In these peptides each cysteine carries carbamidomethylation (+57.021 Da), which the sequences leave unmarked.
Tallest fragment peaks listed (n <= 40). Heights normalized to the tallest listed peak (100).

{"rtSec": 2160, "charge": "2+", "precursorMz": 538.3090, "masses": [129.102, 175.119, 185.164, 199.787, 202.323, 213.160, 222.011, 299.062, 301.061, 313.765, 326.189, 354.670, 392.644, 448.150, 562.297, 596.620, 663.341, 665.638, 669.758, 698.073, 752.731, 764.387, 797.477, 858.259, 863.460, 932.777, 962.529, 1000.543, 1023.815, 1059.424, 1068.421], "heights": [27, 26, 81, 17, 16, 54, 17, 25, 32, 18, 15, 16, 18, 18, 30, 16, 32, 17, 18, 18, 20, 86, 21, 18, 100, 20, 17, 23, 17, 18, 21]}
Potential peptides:
1) LVVTTTSQAR - 0.99
Elemental formula: C45H82N14O16
Error: +0.1 ppm
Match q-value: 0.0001
Protein's organism: Mus musculus
Observed mass: 1074.603 Da
Peaks accounted for:
- y8, 863.460
- y7, 764.387
- a2, 185.164
- b2, 213.160
- y6, 663.341
- y5, 562.297
- y1, 175.119
- y9, 962.529

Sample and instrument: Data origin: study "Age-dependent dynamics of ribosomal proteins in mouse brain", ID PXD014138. In terms of species, the sample is from Mus musculus. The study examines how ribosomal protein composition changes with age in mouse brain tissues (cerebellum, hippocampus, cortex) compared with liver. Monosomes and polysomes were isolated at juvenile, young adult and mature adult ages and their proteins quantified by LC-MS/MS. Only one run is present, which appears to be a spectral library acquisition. Experimental condition: strain: CD-1 IGS. Protein digestion was performed with trypsin. The instrument was Orbitrap Fusion.